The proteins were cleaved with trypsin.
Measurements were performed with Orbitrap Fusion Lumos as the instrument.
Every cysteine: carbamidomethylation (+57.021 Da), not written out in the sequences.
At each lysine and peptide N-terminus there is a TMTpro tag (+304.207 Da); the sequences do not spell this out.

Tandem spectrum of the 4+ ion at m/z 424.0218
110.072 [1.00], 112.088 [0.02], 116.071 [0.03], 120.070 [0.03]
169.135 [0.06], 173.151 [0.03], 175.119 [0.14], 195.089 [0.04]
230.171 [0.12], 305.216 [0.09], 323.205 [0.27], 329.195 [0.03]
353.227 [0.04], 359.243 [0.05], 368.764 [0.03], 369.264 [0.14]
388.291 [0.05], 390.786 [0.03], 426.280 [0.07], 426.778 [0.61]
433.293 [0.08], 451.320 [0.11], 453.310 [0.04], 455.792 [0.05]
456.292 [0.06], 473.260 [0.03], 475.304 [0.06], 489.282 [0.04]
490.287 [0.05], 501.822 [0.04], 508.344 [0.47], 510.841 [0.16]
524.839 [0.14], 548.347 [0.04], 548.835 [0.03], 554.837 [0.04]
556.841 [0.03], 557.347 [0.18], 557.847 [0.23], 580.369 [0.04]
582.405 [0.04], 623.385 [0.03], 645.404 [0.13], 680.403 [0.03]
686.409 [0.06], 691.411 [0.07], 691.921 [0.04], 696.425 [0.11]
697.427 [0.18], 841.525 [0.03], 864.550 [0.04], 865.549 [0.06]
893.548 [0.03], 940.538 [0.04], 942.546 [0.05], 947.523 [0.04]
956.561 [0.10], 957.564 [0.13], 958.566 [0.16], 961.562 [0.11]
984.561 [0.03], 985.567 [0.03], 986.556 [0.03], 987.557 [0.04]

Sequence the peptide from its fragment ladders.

With m/z 424.0218 and charge 4+, the precursor has a neutral mass of 1692.058 Da.

The y-ion series, read from the C-terminus, with a start of 19.018 (water plus a proton):
y1 451.320: +432.302 = K(+304.21)
y2 508.344: +57.024 = G
y3 645.404: +137.060 = H
y5 841.525: +196.121 = a gap that could be P + V
y6 956.561: +115.036 = D
Subtract the last y ion from the whole peptide (MH+): 736.50 = K(+304.21) with the terminal +304.21

What the steps support is KD{196.121}HGK; they leave the rest open.

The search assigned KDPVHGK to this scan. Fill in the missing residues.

Gap 196.121 -> PV (196.121)
Its calculated mass is 1692.050 Da, and the precursor gives 1692.058.

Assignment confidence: 0.99
Fragment assignments:
mz,ion
110.072,immonium H
195.089,internal-HG
305.216,tag ion
323.205,y3^2
369.264,b1^2
426.778,b2^2
451.320,y1
475.304,b3^2
508.344,y2
524.839,b4^2
645.404,y3
841.525,y5
956.561,y6